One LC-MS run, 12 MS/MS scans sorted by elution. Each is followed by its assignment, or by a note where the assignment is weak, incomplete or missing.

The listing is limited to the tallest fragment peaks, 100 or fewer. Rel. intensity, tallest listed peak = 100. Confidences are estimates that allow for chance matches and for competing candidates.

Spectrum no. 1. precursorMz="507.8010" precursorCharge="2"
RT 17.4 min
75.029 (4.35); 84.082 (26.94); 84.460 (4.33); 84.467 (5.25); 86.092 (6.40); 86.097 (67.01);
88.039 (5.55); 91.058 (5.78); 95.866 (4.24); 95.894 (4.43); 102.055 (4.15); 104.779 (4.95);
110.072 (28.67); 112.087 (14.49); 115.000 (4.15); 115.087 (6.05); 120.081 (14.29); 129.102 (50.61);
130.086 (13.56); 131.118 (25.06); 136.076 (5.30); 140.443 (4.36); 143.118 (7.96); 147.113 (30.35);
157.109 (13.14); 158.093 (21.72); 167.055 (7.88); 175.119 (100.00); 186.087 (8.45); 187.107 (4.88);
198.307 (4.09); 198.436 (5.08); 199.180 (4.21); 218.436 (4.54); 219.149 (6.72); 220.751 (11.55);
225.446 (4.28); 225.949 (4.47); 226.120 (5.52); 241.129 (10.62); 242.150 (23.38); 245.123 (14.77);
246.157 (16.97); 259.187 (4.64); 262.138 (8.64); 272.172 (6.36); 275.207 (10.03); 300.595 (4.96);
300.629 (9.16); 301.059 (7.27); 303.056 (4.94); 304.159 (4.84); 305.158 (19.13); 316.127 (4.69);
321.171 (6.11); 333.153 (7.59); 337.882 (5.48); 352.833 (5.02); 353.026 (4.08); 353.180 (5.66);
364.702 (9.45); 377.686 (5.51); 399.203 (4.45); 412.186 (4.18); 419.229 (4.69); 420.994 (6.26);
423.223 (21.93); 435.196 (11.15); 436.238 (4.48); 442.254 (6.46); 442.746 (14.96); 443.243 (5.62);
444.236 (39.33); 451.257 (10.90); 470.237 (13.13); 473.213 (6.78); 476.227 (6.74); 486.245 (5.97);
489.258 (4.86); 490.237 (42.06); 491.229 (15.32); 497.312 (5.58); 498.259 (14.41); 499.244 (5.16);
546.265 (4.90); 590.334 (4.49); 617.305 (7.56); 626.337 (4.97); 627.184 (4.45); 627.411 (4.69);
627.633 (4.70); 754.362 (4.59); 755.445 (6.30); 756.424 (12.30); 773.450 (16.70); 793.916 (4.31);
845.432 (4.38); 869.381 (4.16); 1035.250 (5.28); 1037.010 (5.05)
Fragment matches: -
Candidate sequences: unidentified

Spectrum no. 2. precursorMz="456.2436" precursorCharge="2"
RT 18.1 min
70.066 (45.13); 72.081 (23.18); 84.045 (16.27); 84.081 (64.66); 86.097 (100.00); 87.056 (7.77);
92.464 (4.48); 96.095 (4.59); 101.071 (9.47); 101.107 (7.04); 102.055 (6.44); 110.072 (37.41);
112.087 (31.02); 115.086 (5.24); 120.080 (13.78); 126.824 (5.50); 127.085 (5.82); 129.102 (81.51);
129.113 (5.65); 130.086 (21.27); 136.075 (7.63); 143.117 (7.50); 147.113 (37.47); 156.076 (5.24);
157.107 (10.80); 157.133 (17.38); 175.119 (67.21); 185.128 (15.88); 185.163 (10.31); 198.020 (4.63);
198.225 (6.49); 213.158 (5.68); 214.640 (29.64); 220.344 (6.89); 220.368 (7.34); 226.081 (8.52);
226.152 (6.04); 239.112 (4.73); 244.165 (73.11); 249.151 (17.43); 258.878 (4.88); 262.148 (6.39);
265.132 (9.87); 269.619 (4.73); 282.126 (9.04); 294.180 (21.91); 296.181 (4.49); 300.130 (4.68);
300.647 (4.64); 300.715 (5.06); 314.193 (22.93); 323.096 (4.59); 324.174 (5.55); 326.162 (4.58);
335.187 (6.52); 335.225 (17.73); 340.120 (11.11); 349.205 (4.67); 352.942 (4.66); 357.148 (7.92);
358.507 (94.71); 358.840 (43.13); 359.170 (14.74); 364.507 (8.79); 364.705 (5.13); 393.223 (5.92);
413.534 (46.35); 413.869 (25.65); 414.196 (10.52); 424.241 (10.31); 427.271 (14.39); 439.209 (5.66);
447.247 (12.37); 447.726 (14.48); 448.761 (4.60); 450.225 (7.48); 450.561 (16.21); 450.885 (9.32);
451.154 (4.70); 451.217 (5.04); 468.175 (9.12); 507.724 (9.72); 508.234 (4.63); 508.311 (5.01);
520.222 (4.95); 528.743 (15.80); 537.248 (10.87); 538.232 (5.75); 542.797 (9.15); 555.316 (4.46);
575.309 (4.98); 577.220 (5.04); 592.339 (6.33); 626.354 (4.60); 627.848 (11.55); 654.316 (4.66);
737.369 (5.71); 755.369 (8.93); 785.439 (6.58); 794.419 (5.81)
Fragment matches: -
Candidate sequences: not identified

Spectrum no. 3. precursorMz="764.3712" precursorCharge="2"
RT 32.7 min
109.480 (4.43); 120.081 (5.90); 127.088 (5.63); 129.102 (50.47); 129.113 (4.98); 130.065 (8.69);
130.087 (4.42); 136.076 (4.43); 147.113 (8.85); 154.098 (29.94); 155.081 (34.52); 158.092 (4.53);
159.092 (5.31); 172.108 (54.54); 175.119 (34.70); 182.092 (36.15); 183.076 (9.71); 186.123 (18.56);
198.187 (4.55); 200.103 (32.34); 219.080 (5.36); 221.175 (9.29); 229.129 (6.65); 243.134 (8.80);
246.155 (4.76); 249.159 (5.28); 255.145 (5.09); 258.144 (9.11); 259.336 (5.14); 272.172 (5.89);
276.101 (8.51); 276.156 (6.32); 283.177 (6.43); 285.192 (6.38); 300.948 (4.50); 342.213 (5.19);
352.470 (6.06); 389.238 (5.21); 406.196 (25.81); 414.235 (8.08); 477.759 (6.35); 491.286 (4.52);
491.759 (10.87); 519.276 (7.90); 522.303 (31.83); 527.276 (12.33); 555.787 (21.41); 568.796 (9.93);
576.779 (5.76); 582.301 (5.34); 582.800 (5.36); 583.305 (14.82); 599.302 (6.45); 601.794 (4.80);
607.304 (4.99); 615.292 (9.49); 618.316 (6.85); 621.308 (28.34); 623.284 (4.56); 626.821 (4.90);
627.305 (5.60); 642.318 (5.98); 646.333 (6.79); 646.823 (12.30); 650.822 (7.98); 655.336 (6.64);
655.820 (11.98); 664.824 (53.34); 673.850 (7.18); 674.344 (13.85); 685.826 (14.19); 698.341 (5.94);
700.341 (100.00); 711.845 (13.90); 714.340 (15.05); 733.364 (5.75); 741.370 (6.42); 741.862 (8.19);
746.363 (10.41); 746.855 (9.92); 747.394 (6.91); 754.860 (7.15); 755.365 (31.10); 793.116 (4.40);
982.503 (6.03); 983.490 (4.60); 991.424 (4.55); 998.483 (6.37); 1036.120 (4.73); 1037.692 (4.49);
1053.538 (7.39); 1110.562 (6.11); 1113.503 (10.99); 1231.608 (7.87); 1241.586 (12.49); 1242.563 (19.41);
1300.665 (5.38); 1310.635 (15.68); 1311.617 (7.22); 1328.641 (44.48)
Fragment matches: -
Candidate sequences: unassigned

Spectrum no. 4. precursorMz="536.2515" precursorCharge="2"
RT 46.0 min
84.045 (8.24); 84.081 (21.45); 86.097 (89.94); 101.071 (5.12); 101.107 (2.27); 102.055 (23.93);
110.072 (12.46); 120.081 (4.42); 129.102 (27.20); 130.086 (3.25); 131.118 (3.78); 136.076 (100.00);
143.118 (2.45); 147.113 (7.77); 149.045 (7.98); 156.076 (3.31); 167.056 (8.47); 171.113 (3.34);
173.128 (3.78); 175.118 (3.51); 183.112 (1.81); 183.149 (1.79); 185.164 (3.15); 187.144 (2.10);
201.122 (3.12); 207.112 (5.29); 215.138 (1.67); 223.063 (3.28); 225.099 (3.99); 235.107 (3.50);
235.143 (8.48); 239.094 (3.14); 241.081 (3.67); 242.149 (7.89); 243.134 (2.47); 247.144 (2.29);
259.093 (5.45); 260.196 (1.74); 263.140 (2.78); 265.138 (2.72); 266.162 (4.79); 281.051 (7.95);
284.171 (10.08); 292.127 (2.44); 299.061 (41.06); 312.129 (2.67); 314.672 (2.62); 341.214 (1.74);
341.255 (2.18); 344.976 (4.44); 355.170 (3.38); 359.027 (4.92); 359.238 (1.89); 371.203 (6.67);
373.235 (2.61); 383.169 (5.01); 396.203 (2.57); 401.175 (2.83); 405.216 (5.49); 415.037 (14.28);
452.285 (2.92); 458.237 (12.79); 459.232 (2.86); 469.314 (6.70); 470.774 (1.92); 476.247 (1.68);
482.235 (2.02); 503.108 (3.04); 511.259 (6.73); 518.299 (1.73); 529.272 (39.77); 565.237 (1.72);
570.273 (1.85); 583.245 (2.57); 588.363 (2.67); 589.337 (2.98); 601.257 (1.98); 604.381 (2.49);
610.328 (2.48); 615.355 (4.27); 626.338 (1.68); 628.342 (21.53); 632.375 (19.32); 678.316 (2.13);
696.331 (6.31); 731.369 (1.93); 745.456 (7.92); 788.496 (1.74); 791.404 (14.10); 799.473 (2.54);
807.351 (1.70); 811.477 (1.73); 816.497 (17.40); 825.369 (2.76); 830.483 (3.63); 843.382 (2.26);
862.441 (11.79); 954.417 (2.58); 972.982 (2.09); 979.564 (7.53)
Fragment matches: -
Candidate sequences: not identified

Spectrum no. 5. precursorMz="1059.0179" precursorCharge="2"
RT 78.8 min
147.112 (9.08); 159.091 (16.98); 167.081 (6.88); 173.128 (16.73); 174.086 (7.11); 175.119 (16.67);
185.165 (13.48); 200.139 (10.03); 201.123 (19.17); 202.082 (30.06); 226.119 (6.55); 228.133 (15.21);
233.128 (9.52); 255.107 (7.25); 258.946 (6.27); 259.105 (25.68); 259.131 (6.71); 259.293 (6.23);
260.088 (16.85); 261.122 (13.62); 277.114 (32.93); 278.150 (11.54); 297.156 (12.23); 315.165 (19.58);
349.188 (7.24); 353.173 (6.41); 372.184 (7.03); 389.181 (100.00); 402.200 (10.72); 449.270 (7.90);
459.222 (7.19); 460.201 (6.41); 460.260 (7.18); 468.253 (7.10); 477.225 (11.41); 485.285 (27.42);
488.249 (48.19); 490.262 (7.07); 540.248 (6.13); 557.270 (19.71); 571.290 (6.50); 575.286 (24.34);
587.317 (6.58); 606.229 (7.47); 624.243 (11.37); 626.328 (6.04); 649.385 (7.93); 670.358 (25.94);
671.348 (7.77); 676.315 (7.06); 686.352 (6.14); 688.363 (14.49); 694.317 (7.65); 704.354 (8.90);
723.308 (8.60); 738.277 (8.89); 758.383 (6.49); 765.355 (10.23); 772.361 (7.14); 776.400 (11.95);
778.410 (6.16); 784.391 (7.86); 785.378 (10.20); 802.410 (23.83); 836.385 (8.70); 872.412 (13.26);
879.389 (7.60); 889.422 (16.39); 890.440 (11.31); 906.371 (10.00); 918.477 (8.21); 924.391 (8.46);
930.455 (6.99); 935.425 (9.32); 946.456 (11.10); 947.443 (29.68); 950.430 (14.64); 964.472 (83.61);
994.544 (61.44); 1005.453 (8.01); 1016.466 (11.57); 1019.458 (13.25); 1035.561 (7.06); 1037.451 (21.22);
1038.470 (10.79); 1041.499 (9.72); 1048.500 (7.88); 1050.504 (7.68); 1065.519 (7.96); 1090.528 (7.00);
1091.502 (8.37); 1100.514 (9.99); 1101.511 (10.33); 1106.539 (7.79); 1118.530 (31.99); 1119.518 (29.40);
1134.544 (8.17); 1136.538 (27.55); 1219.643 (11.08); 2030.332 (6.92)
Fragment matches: -
Candidate sequences: no peptide assigned

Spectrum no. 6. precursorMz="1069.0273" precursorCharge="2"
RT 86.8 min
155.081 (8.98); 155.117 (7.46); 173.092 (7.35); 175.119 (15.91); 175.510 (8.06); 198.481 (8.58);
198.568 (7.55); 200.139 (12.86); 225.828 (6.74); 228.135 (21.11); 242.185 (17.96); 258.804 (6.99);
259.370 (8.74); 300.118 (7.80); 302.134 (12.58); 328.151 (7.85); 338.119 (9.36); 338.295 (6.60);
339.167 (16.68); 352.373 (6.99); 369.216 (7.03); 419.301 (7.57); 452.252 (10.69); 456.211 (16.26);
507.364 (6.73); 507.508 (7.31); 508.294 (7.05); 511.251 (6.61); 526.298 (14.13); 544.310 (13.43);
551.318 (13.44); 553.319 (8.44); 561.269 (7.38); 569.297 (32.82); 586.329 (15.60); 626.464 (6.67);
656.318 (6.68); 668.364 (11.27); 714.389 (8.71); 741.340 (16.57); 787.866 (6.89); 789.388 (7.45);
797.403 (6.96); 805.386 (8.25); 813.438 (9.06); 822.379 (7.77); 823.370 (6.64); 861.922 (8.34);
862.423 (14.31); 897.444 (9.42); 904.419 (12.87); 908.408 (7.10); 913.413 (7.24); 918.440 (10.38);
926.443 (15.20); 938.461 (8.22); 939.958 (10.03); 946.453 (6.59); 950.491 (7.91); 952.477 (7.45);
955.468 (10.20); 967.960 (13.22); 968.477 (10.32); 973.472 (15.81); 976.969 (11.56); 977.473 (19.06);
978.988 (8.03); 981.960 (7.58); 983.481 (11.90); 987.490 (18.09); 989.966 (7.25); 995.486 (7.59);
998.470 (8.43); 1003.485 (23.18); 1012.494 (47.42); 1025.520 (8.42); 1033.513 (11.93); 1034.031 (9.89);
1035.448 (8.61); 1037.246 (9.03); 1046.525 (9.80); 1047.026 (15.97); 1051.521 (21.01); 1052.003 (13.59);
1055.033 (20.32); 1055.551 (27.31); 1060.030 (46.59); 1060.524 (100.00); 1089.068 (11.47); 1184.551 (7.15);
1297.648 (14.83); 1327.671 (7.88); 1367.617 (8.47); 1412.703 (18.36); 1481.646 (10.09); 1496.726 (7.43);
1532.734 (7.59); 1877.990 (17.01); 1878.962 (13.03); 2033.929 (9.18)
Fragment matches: -
Candidate sequences: none found

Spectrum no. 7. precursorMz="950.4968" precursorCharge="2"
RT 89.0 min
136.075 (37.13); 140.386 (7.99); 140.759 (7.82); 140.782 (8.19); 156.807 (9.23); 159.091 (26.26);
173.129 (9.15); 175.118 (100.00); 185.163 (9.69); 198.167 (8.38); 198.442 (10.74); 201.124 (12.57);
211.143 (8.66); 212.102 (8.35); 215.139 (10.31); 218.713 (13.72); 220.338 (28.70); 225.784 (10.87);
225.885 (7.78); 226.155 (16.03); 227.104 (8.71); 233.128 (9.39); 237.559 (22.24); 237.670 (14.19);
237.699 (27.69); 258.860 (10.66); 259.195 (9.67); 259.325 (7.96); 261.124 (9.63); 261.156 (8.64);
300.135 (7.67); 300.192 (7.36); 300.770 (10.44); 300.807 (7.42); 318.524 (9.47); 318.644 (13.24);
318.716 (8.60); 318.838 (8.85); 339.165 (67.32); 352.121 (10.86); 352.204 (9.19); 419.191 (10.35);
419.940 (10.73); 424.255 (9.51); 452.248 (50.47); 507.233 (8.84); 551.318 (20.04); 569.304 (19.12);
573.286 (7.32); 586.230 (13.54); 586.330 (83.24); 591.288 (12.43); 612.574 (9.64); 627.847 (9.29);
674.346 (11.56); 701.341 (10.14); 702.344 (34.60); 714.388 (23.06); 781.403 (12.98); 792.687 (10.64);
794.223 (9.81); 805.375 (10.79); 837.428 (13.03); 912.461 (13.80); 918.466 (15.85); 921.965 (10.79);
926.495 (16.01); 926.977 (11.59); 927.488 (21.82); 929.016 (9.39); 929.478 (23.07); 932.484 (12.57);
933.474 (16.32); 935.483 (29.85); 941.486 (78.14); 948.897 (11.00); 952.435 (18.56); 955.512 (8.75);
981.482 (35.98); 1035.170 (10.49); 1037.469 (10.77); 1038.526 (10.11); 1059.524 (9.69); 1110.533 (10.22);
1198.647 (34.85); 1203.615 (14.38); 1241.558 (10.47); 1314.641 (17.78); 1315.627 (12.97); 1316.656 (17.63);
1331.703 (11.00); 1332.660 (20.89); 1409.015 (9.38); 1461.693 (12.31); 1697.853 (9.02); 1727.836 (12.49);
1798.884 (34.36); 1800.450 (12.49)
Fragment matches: -
Candidate sequences: unknown

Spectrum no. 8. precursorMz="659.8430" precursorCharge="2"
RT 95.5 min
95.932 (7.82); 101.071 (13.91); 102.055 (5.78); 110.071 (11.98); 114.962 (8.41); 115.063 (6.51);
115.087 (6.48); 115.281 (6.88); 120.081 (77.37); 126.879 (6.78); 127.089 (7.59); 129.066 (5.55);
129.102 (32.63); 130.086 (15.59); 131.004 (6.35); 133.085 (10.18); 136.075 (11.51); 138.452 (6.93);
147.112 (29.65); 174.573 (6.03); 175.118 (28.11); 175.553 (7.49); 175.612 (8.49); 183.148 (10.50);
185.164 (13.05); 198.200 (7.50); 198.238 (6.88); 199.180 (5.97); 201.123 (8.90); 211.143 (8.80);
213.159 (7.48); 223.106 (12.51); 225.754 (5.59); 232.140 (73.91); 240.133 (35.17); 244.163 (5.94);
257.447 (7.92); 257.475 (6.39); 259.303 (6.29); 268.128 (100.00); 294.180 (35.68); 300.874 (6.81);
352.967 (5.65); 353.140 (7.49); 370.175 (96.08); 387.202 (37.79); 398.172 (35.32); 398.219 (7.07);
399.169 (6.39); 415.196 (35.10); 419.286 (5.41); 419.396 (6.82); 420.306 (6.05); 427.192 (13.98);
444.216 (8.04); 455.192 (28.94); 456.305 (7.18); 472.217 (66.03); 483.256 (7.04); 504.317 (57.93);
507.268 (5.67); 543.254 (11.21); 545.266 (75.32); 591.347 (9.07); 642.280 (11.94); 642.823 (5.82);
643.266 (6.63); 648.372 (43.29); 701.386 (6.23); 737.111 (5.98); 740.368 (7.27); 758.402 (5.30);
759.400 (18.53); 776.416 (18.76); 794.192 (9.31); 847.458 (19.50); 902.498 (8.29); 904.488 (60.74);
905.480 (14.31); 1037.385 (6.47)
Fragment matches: -
Candidate sequences: not identified

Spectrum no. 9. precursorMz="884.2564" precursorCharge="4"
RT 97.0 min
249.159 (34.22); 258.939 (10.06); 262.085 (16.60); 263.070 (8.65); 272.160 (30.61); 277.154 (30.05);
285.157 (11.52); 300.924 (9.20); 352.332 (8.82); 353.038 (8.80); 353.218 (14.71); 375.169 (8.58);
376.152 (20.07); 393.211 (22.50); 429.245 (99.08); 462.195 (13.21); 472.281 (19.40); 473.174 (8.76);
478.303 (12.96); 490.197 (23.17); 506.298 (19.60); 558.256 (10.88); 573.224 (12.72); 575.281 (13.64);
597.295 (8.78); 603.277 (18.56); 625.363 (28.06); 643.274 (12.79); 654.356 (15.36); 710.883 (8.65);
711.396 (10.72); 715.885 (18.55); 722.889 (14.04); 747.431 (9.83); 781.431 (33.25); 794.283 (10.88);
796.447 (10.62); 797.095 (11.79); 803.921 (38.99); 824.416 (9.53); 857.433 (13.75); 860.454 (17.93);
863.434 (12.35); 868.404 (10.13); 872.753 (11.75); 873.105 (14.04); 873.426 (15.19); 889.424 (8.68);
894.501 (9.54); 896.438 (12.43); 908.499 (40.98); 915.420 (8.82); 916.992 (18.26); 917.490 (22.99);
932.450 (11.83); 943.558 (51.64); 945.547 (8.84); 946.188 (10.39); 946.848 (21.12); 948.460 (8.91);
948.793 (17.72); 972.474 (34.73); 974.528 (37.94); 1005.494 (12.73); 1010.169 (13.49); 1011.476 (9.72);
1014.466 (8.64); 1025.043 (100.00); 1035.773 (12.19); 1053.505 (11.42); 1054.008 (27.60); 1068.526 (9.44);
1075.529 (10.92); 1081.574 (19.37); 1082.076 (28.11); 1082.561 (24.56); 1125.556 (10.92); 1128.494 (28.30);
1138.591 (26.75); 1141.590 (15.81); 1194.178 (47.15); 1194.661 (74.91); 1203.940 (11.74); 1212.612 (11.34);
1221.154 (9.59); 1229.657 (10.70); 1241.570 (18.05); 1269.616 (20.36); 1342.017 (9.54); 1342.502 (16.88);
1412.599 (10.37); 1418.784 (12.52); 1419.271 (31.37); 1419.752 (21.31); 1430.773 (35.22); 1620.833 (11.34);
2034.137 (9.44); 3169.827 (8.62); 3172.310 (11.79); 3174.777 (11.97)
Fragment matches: -
Candidate sequences: unidentified
A peptide near this m/z would explain some peaks: IDM(ox)NLTDLLGELQRDPWPVPQGK, charge 3, m/z 884.45; its peaks: b3+ 376.152, y4+ 429.245, b4+ 490.197, b5+ 603.277, y6+ 625.363, y8+ 908.499

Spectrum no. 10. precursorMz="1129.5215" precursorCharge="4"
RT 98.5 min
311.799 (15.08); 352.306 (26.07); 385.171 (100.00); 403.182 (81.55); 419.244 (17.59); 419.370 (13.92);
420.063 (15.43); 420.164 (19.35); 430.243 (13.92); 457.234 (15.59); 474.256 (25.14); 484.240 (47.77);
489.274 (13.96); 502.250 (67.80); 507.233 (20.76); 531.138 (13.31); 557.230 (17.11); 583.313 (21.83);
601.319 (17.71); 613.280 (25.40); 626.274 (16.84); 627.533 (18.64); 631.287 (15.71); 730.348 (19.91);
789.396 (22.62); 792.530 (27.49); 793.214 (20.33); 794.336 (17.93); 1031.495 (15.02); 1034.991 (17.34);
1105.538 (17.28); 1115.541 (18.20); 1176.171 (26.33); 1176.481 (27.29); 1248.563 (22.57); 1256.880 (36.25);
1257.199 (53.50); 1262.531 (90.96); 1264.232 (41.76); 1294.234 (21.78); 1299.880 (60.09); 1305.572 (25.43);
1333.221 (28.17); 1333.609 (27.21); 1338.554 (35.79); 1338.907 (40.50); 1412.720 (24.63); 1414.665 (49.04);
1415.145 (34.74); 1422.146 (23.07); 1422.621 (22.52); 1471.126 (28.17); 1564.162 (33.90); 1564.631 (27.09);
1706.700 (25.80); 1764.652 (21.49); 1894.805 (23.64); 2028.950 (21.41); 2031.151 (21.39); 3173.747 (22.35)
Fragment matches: -
Candidate sequences: no peptide assigned

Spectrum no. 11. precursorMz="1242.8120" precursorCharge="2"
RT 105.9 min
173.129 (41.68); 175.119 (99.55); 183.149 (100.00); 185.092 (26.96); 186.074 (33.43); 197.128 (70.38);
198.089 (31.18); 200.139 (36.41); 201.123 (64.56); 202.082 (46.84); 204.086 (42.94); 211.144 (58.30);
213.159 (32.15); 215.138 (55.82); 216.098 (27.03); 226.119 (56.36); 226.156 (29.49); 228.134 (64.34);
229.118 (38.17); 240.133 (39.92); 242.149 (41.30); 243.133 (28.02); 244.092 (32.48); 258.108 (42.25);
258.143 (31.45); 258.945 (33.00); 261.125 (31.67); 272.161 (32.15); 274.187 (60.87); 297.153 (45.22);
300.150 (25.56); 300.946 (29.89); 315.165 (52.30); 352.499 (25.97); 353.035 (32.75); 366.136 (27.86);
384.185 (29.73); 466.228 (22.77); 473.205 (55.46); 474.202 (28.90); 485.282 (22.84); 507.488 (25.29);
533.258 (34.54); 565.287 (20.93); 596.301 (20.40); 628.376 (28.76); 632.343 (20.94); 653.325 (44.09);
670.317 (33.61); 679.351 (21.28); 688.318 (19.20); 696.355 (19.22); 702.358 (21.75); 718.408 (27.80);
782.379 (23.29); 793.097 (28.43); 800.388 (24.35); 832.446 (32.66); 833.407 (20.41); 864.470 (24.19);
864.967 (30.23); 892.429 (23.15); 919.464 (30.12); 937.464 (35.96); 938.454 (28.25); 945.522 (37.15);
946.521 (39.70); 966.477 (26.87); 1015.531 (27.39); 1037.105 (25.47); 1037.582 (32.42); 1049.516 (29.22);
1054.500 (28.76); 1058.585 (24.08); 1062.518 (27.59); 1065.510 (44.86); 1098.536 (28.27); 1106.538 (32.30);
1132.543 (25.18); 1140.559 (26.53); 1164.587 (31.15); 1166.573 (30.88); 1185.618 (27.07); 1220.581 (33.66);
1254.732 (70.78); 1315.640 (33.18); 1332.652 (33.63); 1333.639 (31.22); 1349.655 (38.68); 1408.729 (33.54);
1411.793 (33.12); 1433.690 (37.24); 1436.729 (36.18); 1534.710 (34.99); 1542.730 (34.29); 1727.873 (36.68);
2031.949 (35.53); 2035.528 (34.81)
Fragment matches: -
Candidate sequences: not identified

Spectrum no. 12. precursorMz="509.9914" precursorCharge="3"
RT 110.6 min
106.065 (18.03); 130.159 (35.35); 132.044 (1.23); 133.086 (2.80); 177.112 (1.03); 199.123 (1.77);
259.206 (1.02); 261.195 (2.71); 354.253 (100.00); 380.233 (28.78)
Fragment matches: -
Candidate sequences: none found

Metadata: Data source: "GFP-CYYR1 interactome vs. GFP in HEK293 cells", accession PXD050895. organism=Homo sapiens. Conditions of this sample: strain: HEK293; material: cell lysate; extract: GFP-Trap affinity pull-down. Peptides were generated by digestion with trypsin. Fragmentation: HCD; instrument: Q Exactive HF-X.